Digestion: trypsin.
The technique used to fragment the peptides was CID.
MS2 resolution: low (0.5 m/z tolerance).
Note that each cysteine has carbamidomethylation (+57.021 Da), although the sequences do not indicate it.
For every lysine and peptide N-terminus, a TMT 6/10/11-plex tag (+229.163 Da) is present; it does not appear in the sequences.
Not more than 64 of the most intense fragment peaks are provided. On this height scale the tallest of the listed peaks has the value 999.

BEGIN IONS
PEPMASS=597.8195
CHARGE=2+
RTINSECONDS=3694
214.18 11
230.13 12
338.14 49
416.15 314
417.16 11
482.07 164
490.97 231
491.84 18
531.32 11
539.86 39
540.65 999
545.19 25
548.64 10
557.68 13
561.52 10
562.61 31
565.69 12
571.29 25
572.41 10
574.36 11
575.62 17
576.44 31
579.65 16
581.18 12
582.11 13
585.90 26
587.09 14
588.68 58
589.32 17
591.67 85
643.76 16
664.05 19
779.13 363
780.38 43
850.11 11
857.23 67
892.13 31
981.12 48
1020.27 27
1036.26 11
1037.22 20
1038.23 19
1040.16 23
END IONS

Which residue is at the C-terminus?
It is arginine (R).

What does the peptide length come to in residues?
A total of 8 residues.

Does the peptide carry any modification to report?
None.

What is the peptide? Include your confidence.
- ADTFDLQR (prob. 0.95)

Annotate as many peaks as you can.
892.13 (b6), 1020.27 (b7), 416.15 (y3 or b2), 779.13 (y6 or b5), 588.68 (parent-H2O²⁺)

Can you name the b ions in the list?
b6 and b7.

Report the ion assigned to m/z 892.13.
The ion b6 accounts for m/z 892.13: the first 6 residues (ADTFDL), charge 1+.

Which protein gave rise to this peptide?
Dolichyl-diphosphooligosaccharide--protein glycosyltransferase subunit TUSC3 (Tusc3, Q8BTV1), residues 163 to 170.

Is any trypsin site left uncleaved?
There are none.